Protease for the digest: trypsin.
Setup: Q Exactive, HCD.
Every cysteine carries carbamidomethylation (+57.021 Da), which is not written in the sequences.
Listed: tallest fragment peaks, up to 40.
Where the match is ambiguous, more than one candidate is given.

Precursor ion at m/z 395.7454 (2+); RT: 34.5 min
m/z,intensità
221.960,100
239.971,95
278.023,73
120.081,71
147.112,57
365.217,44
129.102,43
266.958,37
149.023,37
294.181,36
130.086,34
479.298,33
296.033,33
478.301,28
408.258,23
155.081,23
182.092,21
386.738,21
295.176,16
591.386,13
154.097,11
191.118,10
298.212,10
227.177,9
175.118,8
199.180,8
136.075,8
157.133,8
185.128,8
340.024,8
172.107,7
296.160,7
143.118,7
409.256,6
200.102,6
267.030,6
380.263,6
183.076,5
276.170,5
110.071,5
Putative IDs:
  QALLAFK (98%)
Modified residues: none
Elemental formula: C38H63N9O9
Calculated monoisotopic mass: 789.4749 Da
Error: +1.7 ppm
Matched intensity: 52%
Backbone bonds with an ion: 5 of 6
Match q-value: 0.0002
What each peak is: imm F at 120.081 | y1-H2O at 129.102 | y1-NH3 at 130.086 | y1 at 147.112 | internal AL-CO at 157.133 | a2 at 172.107 | b2-H2O at 182.092 | b2-NH3 at 183.076 | internal AL at 185.128 | internal LL-CO at 199.180 | b2 at 200.102 | internal LL at 227.177 | y2-H2O at 276.170 | y2 at 294.181 | b3-H2O at 295.176 | b3-NH3 at 296.160 | internal ALL at 298.212 | y3 at 365.217 | p-H2O++ at 386.738 | b4-H2O at 408.258 | y4 at 478.301 | b5-H2O at 479.298 | y5 at 591.386